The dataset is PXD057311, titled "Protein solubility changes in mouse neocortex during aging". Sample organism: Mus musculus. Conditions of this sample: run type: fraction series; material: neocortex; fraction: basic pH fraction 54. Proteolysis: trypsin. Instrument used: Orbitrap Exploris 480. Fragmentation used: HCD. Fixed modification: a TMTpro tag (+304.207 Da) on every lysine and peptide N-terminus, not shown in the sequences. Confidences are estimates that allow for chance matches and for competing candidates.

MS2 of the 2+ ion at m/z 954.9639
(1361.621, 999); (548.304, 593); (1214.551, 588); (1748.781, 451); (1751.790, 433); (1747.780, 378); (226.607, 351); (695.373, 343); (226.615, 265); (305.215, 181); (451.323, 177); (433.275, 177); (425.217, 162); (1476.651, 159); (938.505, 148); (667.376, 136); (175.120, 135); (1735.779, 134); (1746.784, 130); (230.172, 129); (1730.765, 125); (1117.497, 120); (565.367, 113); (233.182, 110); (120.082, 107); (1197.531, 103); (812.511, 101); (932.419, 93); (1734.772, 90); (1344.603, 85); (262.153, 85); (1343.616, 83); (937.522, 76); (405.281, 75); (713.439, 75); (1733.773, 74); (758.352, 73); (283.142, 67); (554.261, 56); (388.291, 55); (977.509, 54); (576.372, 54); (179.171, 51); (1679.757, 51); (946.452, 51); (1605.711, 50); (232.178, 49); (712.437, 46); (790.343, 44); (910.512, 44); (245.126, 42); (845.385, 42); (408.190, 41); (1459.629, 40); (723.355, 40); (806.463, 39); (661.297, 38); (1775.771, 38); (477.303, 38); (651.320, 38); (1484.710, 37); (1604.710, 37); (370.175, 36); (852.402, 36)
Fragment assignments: 175.120 = y1; 262.153 = y2; 425.217 = y3; 554.261 = y4; 758.352 = y6; 845.385 = y7; 932.419 = y8; 1117.497 = y10; 1214.551 = y11; 1361.621 = y12; 1476.651 = y13; 433.275 = b1; 548.304 = b2; 695.373 = b3; 977.509 = b6; 1484.710 = b11; 245.126 = y2-NH3; 408.190 = y3-NH3; 1197.531 = y11-NH3; 1343.616 = y12-H2O; 1344.603 = y12-NH3; 1459.629 = y13-NH3; 405.281 = a1; 667.376 = a3; 946.452 = p-NH3²⁺; 283.142 = internal PGQ; 370.175 = internal PGQS; 120.082 = F immonium; 305.215 = tag ion
Call: QDFPGQSSGFEYSR
Confidence: confident
Could also be: -
Modified residues: only the fixed ones | Theoretical neutral mass: 1907.8974 Da | Explained intensity: 54% | Bond coverage: 11 of 13 | Organism: Mus musculus